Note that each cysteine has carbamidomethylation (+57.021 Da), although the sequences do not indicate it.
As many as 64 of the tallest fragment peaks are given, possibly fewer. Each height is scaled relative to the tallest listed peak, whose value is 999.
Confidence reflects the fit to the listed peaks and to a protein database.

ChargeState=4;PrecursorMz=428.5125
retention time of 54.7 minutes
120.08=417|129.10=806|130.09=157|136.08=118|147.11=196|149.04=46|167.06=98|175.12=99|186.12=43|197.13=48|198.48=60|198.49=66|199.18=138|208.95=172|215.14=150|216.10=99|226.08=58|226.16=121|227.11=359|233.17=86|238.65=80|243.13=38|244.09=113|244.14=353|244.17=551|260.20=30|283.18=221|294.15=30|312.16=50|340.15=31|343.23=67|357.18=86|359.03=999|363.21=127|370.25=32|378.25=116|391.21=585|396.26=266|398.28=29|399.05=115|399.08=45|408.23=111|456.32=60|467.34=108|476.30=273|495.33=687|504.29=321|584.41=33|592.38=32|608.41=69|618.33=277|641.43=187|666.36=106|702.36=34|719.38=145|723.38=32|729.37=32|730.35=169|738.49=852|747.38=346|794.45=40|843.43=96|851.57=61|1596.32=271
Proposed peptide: SRFINEILPGKLVPK (confidence 99%)
Modified residues: none
Molecular formula: C80H135N21O20
Theoretical neutral mass: 1710.0192 Da
Mass error: +1.0 ppm
Backbone bonds with an ion: 13 of 14
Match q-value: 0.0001
Neutral mass: 1710.021 Da
Assignments: Imm-F at 120.08 | y1-18 at 129.10 | y1-17 at 130.09 | y1 at 147.11 | internal-GK at 186.12 | internal-VP at 197.13 | internal-EI-28 at 215.14 | internal-NE-28 at 216.10 | internal-NE-18 at 226.08 | y2-18 at 226.16 | b2-17 at 227.11 | internal-EI at 243.13 | internal-NE at 244.09 | b2 at 244.14 | y2 at 244.17 | internal-PGK at 283.18 | y3 at 343.23 | internal-INE at 357.18 | a3 at 363.21 | b3 at 391.21 | internal-LPGK at 396.26 | internal-GKLV at 398.28 | y4 at 456.32 | a4 at 476.30 | internal-PGKLV at 495.33 | b4 at 504.29 | y5 at 584.41 | internal-PGKLVP at 592.38 | b5 at 618.33 | y6 at 641.43 | a6 at 719.38 | b6-18 at 729.37 | b6-17 at 730.35 | y7 at 738.49 | b6 at 747.38 | b7-17 at 843.43 | y8 at 851.57

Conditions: In terms of species, the sample is from Schistosoma mansoni. Experimental condition: material: esophageal fragment; time: adult, 45 days after mouse infection. Proteolysis: trypsin.